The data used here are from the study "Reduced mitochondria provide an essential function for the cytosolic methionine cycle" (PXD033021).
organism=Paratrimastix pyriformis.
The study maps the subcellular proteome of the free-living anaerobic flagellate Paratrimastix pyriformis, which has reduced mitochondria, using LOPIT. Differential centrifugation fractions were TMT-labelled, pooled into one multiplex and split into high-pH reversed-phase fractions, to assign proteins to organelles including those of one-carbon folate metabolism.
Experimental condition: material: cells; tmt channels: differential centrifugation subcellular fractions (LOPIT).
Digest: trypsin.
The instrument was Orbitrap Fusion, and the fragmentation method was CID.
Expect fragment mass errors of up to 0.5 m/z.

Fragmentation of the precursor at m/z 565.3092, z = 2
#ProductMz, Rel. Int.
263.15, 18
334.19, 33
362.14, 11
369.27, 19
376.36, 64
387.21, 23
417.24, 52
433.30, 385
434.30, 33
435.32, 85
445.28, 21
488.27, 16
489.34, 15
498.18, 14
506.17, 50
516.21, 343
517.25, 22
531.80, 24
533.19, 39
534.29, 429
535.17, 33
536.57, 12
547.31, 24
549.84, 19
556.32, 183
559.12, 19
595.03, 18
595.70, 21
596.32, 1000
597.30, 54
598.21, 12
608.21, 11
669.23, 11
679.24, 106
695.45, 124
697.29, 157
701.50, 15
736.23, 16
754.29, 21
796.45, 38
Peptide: FDATVYGK(+229.16) (confident, 99%)
PTMs: a TMT 6/10/11-plex tag on K8
Calculated monoisotopic mass: 1128.6018 Da
Precursor error: +1.8 ppm
Bonds covered: 5 of 7
Source protein: 60 ribosomal protein L14 (PAPYR_418, A0ABQ8UZG2)
Protein's organism: Paratrimastix pyriformis
Measured neutral mass: 1128.604 Da
Residues whose order the peaks leave open: F1-A3
Identified fragments: 376.36 -> y1 | 433.30 -> y2 | 596.32 -> y3 | 695.45 -> y4 | 796.45 -> y5 | 334.19 -> b3 | 435.32 -> b4 | 534.29 -> b5 | 697.29 -> b6 | 754.29 -> b7 | 417.24 -> b4-H2O | 516.21 -> b5-H2O | 679.24 -> b6-H2O | 556.32 -> prec-H2O(2+) | 535.17 -> b5 iso1 | 597.30 -> y3 iso1